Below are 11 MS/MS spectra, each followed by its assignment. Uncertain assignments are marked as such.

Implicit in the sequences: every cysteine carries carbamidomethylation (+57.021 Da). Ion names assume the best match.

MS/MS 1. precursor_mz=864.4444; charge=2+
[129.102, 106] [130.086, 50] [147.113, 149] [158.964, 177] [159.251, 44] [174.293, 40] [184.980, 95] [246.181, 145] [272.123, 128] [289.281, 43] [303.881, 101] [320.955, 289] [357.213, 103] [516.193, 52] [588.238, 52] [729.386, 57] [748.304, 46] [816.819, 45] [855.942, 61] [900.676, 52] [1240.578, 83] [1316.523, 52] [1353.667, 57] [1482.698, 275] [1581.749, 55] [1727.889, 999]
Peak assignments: 147.11: y1 | 246.18: y2 | 272.12: b3 | 1240.58: b12 | 1353.67: b13 | 1482.70: b14 | 1581.75: b15 | 130.09: y1-NH3 | 357.21: y3-H2O | 129.10: a2 | 855.94: precursor-NH3++ | 1727.89: precursor
Top candidate: VGDLANTIFGTEIEVK + a sodium ion in place of a proton (+21.982 Da) (site open)
Match probability: 40%
Other possibilities: -

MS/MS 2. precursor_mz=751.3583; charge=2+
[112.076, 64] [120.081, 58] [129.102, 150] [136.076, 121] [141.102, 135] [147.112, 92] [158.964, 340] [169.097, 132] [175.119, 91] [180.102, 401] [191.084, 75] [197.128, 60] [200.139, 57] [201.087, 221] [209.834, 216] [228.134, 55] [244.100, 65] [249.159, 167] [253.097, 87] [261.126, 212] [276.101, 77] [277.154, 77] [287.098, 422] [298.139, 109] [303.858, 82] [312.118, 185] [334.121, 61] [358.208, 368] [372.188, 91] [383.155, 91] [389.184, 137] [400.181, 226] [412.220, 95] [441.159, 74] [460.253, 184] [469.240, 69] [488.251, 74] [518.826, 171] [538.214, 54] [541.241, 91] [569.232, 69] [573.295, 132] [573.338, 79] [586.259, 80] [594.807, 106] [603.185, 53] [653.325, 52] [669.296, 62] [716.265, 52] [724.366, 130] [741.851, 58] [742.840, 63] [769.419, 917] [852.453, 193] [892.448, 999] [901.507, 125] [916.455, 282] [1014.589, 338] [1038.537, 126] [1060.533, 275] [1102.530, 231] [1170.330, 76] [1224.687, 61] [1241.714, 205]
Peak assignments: 147.11: y1 | 358.21: y3 | 573.30: y5 | 769.42: y7 | 916.46: y8 | 1102.53: y9 | 287.10: b3 | 400.18: b4 | 586.26: b5 | 129.10: y1-H2O | 469.24: y4-NH3 | 852.45: y8-CH4SO | 1038.54: y9-CH4SO | 383.16: b4-NH3 | 569.23: b5-NH3 | 669.30: b6-CH4SO | 716.27: b6-NH3 | 372.19: a4 | 742.84: precursor-NH3++ | 412.22: PVSQ internal
Top candidate: N(+0.98)GNLWM(+15.99)PVSQPNK
Match probability: 65%
Other possibilities: NGN(+0.98)LWM(+15.99)PVSQPNK (30%)

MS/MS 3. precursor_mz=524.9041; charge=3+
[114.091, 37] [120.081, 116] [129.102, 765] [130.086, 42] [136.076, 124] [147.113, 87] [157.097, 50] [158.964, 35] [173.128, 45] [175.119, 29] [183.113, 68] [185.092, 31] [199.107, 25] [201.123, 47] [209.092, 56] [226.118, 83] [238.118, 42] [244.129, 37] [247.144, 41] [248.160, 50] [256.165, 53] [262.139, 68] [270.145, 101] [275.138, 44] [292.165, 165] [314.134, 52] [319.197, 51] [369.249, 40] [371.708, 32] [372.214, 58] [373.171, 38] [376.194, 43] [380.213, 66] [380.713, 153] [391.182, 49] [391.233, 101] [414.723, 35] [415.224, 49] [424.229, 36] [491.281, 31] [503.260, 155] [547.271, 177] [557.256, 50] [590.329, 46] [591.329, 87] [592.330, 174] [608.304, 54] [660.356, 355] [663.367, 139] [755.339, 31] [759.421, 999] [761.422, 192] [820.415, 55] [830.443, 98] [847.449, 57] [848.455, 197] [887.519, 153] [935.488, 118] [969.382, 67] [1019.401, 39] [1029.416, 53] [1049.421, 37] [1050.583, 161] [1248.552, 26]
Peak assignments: 147.11: y1 | 248.16: y2 | 319.20: y3 | 608.30: y5 | 755.34: y6 | 244.13: b2 | 557.26: b5 | 129.10: y1-H2O | 130.09: y1-NH3 | 503.26: y4-H2O | 226.12: b2-H2O | 120.08: F immonium
Top candidate: DKPTDFNM(+15.99)SW(+15.99)ATK
Match probability: 40%
Other possibilities: -

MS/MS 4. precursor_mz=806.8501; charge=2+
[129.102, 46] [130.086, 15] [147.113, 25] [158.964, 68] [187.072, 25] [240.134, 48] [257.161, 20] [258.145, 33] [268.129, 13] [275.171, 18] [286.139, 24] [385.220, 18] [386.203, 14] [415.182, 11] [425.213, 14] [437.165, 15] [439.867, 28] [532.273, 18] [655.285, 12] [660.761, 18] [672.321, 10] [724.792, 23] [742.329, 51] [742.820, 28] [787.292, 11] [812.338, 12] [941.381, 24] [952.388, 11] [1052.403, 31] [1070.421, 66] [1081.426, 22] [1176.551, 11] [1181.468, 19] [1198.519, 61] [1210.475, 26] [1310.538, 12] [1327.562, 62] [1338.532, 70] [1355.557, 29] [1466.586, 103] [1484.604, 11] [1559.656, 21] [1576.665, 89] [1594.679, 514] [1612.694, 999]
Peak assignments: 147.11: y1 | 275.17: y2 | 532.27: y4 | 812.34: y6 | 941.38: y7 | 1070.42: y8 | 1198.52: y9 | 1327.56: y10 | 742.33: y12++ | 187.07: b2 | 286.14: b3 | 415.18: b4 | 672.32: b6 | 952.39: b8 | 1081.43: b9 | 1210.48: b10 | 1338.53: b11 | 1466.59: b12 | 129.10: y1-H2O | 130.09: y1-NH3 | 257.16: y2-H2O | 385.22: y3-H2O | 386.20: y3-NH3 | 1310.54: y10-NH3 | 268.13: b3-H2O | 660.76: b11-H2O++ | 724.79: b12-H2O++ | 258.15: a3 | 1612.69: precursor
Top candidate: EGVEKEEEEEQQK and a sodium ion in place of a proton (+21.982 Da), position not fixed by the fragments
Match probability: 90%
Other possibilities: -

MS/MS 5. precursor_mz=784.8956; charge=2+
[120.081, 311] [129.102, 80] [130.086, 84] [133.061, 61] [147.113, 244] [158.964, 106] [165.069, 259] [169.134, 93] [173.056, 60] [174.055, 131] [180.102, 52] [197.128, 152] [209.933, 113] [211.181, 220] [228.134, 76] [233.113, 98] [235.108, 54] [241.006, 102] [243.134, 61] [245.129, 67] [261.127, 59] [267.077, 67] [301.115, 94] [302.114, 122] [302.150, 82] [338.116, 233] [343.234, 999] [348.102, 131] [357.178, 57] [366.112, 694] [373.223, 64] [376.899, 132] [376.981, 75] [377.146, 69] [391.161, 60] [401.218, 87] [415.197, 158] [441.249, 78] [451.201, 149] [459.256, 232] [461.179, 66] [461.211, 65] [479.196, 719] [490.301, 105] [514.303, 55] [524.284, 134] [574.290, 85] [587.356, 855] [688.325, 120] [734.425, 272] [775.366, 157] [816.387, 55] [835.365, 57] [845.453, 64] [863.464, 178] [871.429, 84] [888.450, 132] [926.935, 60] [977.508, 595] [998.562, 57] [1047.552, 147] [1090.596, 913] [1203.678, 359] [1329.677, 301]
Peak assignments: 147.11: y1 | 343.23: y3 | 490.30: y4 | 587.36: y5 | 734.43: y6 | 863.46: y7 | 977.51: y8 | 1090.60: y9 | 1203.68: y10 | 366.11: b2 | 479.20: b3 | 835.37: b6 | 129.10: y1-H2O | 130.09: y1-NH3 | 845.45: y7-H2O | 302.11: b2-CH4SO | 348.10: b2-H2O | 415.20: b3-CH4SO | 338.12: a2 | 451.20: a3 | 169.13: PV-CO internal | 197.13: PV internal | 228.13: LN internal | 245.13: FP internal | 357.18: LNE internal | 391.16: NEF internal | 441.25: PFPV internal | 120.08: F immonium
Top candidate: M(+15.99)W(+31.99)ILNEFPFPVK
Match probability: 90%
Other possibilities: -
Mods: oxidation on M1 and dioxidation on W2
Precursor mass error: +1.4 ppm

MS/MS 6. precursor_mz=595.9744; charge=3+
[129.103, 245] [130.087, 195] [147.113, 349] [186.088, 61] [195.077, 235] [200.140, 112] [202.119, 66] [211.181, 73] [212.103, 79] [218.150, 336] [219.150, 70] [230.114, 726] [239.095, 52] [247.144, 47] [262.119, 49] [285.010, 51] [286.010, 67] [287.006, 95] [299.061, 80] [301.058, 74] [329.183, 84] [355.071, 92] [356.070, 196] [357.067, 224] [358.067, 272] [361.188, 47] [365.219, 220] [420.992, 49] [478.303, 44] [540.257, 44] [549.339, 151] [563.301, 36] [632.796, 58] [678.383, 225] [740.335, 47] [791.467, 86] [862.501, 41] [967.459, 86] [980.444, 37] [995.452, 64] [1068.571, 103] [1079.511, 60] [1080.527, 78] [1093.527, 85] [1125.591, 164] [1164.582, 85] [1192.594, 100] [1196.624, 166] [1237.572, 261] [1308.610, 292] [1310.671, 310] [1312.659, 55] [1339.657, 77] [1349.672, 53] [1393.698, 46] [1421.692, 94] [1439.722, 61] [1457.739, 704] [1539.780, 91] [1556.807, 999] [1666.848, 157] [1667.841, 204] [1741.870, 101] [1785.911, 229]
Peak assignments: -
Top candidate: unknown

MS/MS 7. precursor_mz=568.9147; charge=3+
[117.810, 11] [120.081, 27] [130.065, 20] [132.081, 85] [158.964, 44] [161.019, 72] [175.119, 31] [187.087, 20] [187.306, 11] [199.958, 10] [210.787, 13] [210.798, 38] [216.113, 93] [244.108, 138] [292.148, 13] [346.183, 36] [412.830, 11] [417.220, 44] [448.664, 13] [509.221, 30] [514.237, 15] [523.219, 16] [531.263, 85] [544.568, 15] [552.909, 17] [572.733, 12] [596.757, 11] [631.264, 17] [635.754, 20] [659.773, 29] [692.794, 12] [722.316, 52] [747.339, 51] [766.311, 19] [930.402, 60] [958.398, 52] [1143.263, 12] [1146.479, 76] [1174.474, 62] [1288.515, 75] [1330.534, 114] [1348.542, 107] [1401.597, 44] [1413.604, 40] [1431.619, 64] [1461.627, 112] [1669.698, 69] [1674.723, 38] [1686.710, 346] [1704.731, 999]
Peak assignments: 175.12: y1 | 346.18: y3 | 417.22: y4 | 531.26: y5 | 747.34: y7 | 631.26: y11++ | 1348.54: y12 | 1461.63: y13 | 244.11: b2 | 958.40: b8 | 1174.47: b10 | 1288.52: b11 | 514.24: y5-NH3 | 448.66: y8-H2O++ | 1330.53: y12-H2O | 722.32: y13-H2O++ | 216.11: a2 | 930.40: a8 | 1146.48: a10 | 1704.73: precursor | 120.08: F immonium
Top candidate: GWLSLFSESENAGNR and a calcium ion in place of two protons (+37.947 Da), position not fixed by the fragments
Match probability: 90%
Other possibilities: -

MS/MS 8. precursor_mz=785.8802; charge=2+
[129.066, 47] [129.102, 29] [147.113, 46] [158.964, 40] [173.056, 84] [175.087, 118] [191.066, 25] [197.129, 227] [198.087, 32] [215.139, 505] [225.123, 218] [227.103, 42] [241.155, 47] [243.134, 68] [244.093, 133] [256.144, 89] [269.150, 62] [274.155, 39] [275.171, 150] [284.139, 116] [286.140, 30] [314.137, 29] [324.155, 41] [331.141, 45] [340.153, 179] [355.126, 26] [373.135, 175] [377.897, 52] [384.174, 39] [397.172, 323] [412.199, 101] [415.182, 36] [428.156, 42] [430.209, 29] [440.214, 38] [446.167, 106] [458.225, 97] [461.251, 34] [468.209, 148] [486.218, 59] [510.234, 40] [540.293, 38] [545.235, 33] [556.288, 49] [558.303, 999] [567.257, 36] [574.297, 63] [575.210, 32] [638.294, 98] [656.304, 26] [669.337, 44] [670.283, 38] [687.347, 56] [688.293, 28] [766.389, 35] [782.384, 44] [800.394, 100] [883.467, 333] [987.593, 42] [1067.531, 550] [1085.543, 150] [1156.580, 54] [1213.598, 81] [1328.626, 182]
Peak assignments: 147.11: y1 | 275.17: y3 | 461.25: y4 | 558.30: y5 | 687.35: y6 | 883.47: y8 | 1085.54: y9 | 1156.58: y10 | 1213.60: y11 | 1328.63: y12 | 243.13: b2 | 415.18: b4 | 486.22: b5 | 688.29: b6 | 129.10: y1-H2O | 669.34: y6-H2O | 766.39: y7-H2O | 1067.53: y9-H2O | 656.30: y12-NH3++ | 225.12: b2-H2O | 340.15: b3-H2O | 397.17: b4-H2O | 468.21: b5-H2O | 670.28: b6-H2O | 215.14: a2 | 458.23: a5 | 129.07: GA internal | 173.06: DG internal | 197.13: VP internal | 227.10: PE internal | 244.09: DGA internal | 256.14: PW-CO internal | 284.14: PW internal | 286.14: IDG internal | 324.16: PEP internal | 331.14: GAW(+15.99) internal | 412.20: PWGA internal | 430.21: GAW(+15.99)V internal | 446.17: DGAW(+15.99) internal | 510.23: PEPW internal | 567.26: PEPWG internal | 638.29: PEPWGA internal
Top candidate: EIDGAW(+15.99)VPEPWGAK
Match probability: 75%
Other possibilities: -

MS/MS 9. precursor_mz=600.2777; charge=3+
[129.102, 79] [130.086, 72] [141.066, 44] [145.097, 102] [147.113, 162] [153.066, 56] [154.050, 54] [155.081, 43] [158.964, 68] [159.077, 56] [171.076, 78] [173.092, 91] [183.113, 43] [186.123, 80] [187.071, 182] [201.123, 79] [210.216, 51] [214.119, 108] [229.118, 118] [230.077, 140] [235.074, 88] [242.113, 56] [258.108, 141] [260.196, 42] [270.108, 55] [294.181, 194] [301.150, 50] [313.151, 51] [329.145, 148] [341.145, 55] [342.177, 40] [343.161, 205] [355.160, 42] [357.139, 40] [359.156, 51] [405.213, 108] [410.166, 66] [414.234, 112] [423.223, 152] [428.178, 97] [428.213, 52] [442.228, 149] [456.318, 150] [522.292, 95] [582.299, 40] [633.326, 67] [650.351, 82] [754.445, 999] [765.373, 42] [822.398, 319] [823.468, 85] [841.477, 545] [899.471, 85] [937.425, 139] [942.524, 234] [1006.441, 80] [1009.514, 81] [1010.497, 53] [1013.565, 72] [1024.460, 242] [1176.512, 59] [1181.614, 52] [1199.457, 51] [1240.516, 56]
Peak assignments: 147.11: y1 | 294.18: y2 | 423.22: y3 | 522.29: y4 | 650.35: y5 | 765.37: y6 | 822.40: y7 | 937.43: y8 | 1024.46: y9 | 229.12: b2 | 343.16: b3 | 442.23: b4 | 129.10: y1-H2O | 130.09: y1-NH3 | 405.21: y3-H2O | 633.33: y5-NH3 | 1006.44: y9-H2O | 1240.52: y11-H2O | 201.12: a2 | 414.23: a4 | 329.15: N(+0.98)NV internal | 428.21: N(+0.98)NVV internal
Top candidate: IN(+0.98)NVVSM(+15.99)SDGDQVEFK
Match probability: 95%
Other possibilities: -
Mods: deamidation on N2 and oxidation on M7
Precursor mass error: +1.2 ppm

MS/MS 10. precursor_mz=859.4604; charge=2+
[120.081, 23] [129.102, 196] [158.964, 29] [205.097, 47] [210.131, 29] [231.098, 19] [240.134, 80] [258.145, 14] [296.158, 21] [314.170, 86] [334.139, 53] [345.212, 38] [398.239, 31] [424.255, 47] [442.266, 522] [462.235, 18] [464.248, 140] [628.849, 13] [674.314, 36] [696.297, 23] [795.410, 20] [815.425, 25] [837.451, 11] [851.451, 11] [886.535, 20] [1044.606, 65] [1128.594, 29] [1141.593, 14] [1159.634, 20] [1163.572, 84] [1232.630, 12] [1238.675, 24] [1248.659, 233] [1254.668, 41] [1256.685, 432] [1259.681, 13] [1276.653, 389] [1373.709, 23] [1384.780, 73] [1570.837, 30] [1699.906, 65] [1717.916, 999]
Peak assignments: -
Top candidate: none found

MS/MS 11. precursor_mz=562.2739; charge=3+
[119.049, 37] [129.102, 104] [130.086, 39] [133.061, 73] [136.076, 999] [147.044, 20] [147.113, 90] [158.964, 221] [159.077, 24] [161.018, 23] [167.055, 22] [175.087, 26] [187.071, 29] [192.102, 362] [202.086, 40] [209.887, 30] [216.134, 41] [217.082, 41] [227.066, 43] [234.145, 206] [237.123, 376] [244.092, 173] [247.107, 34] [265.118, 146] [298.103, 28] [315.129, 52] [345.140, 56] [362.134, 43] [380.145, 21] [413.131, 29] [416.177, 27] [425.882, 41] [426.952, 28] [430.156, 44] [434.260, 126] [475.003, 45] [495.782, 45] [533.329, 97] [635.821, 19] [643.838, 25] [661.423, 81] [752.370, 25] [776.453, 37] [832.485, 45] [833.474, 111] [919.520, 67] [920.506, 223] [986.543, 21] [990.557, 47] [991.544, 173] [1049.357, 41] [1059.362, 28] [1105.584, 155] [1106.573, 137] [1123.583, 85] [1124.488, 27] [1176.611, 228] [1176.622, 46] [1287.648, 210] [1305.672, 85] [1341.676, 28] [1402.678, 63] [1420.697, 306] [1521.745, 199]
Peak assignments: 147.11: y1 | 234.15: y2 | 434.26: y4 | 533.33: y5 | 661.42: y6 | 776.45: y7 | 833.47: y8 | 920.51: y9 | 991.54: y10 | 1106.57: y11 | 1305.67: y13 | 1420.70: y14 | 1521.75: y15 | 265.12: b2 | 380.15: b3 | 129.10: y1-H2O | 130.09: y1-NH3 | 216.13: y2-H2O | 1287.65: y13-H2O | 1402.68: y14-H2O | 752.37: y15-H2O++ | 247.11: b2-H2O | 362.13: b3-H2O | 237.12: a2 | 159.08: AS internal | 187.07: AD internal | 217.08: TD internal | 244.09: DQ internal | 315.13: DQA internal | 345.14: TDQ internal | 416.18: TDQA internal | 430.16: DQAD internal | 136.08: Y immonium
Top candidate: YTDQADASGN(+0.98)KVTVSK
Match probability: 60%
Other possibilities: YTDQ(+0.98)ADASGNKVTVSK (30%)

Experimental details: The sample was sourced from Nitrososphaera viennensis EN76. Proteins were cut into peptides with trypsin. The peptides were measured on Q Exactive HF. Where isotope peaks gave a fragment's charge, it was converted to its singly charged m/z.